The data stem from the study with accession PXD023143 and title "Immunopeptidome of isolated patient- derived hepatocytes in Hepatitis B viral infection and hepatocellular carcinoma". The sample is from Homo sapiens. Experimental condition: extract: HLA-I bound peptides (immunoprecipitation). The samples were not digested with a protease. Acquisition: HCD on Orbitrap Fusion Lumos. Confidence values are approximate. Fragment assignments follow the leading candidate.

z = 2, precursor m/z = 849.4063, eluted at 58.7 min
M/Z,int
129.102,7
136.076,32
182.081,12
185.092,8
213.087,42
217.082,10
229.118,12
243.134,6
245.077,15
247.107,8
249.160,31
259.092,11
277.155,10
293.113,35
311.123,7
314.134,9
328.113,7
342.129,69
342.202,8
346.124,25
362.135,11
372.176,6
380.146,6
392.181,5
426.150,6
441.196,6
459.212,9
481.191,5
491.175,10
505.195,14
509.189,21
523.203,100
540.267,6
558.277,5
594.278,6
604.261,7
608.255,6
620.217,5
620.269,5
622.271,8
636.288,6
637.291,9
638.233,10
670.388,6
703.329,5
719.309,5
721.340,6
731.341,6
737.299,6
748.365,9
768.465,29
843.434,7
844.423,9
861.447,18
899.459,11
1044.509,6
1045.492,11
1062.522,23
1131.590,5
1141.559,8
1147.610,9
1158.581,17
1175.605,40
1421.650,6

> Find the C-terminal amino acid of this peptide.
Y (tyrosine).

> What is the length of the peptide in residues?
It contains 14 residues.

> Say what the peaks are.
136.076 is immonium Y, 182.081 is y1, 185.092 is int(PD-CO), 213.087 is int(PD), 217.082 is int(DE-CO), 229.118 is int(LD), 245.077 is int(DE), 249.160 is a2, 277.155 is b2, 293.113 is y2-H2O, 311.123 is y2, 342.129 is int(PDE), 392.181 is b3, 426.150 is y3, 505.195 is y4-H2O, 523.203 is y4, 620.269 is b5, 636.288 is y5, 731.341 is b6-NH3, 748.365 is b6, 843.434 is b7-H2O, 844.423 is b7-NH3, 861.447 is b7, 1044.509 is b9-H2O, 1045.492 is b9-NH3, 1062.522 is b9, 1147.610 is a10, 1158.581 is b10-NH3, 1175.605 is b10, 1421.650 is y12

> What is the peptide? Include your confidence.
1. YLDNNKISNIPDEY [99%]

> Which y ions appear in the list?
y1, y2, y3, y4, y5 and y12.